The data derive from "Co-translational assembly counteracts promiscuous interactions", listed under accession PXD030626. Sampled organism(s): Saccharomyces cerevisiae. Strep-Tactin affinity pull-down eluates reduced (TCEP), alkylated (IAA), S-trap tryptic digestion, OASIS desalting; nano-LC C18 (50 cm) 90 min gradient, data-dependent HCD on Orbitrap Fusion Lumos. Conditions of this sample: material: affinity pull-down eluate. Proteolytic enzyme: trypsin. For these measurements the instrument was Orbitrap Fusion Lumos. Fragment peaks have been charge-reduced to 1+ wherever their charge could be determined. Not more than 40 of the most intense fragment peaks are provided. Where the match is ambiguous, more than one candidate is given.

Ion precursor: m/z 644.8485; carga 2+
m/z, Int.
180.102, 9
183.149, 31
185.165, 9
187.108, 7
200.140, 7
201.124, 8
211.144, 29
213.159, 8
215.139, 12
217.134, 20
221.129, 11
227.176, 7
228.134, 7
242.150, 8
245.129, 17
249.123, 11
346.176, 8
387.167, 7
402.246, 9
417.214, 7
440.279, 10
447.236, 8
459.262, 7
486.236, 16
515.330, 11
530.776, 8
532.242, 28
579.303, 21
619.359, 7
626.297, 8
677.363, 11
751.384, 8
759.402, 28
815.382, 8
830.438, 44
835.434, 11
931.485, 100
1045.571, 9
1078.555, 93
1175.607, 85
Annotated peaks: 402.25 [y(3)], 515.33 [y(4)], 759.40 [y(6)], 830.44 [y(7)], 931.49 [y(8)], 1078.56 [y(9)], 1175.61 [y(10)], 211.14 [b(2)], 459.26 [b(4)], 530.78 [y(9)-H2O²⁺], 579.30 [y(10)-H2O²⁺], 183.15 [a(2)], 200.14 [int. LN-CO], 217.13 [int. PF-CO], 221.13 [int. FT-CO], 228.13 [int. LN], 245.13 [int. PF], 249.12 [int. FT], 346.18 [int. PFT], 417.21 [int. PFTA], 532.24 [int. PFTAD]
Leading candidate: LPFTADELNIR
Certainty: 0.99
Other possibilities: -
Molecular formula: C58H93N15O18 | Calculated monoisotopic mass: 1287.6823 Da | Intensity explained: 77% | Bond coverage: 7 of 10 | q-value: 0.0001 | Protein match: U1 small nuclear ribonucleoprotein component SNU71 (SNU71, P53207) | Position in protein: 539-549